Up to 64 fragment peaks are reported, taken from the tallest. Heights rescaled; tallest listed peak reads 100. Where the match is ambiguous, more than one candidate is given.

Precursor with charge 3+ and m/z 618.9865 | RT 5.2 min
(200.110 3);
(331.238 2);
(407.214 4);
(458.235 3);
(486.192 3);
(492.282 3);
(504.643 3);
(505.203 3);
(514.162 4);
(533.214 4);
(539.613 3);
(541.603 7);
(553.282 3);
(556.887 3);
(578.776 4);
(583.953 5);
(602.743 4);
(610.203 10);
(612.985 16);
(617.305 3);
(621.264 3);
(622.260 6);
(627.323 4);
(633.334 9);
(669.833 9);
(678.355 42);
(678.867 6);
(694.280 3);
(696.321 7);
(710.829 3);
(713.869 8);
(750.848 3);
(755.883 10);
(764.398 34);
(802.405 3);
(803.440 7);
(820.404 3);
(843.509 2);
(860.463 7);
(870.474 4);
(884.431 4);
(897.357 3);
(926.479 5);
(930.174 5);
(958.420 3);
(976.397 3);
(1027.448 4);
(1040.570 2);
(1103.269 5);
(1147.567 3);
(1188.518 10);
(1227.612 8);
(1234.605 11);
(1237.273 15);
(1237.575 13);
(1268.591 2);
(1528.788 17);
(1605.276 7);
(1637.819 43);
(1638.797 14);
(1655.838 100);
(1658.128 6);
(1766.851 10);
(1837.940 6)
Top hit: AQQTAQTSLNHTNEALK, probability 90%
Modifications: none; Monoisotopic mass: 1853.9232 Da; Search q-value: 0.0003; Residues the ladder does not order: A1-Q2, Q6-L9, N10-E14, A15-K17
Ions assigned:
(200.110 3) ?;
(331.238 2) y3;
(407.214 4) ?;
(458.235 3) ?;
(486.192 3) ?;
(492.282 3) ?;
(504.643 3) ?;
(505.203 3) ?;
(514.162 4) ?;
(533.214 4) ?;
(539.613 3) ?;
(541.603 7) ?;
(553.282 3) ?;
(556.887 3) ?;
(578.776 4) ?;
(583.953 5) ?;
(602.743 4) ?;
(610.203 10) ?;
(612.985 16) p-18^3;
(617.305 3) ?;
(621.264 3) ?;
(622.260 6) ?;
(627.323 4) ?;
(633.334 9) ?;
(669.833 9) y12-17^2;
(678.355 42) y12^2;
(678.867 6) ?;
(694.280 3) ?;
(696.321 7) ?;
(710.829 3) ?;
(713.869 8) y13^2;
(750.848 3) ?;
(755.883 10) y14-17^2;
(764.398 34) y14^2;
(802.405 3) ?;
(803.440 7) ?;
(820.404 3) ?;
(843.509 2) ?;
(860.463 7) ?;
(870.474 4) ?;
(884.431 4) ?;
(897.357 3) ?;
(926.479 5) y8;
(930.174 5) ?;
(958.420 3) ?;
(976.397 3) ?;
(1027.448 4) ?;
(1040.570 2) ?;
(1103.269 5) ?;
(1147.567 3) ?;
(1188.518 10) ?;
(1227.612 8) ?;
(1234.605 11) ?;
(1237.273 15) ?;
(1237.575 13) ?;
(1268.591 2) ?;
(1528.788 17) ?;
(1605.276 7) ?;
(1637.819 43) y15-18;
(1638.797 14) y15-17;
(1655.838 100) y15;
(1658.128 6) ?;
(1766.851 10) y16-17;
(1837.940 6) ?

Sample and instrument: The sample was sourced from Phytophthora nicotianae. Conditions of this sample: material: zoospore flagella membrane fraction; time: zoospore stage; medium: V8 liquid medium, then 2% water agar for 7 days, zoospores released in water; extract: membrane-enriched (Mem-PER), SDS-PAGE gel band in-gel tryptic digest. Cleaved with trypsin. MS/MS acquired on timsTOF Pro.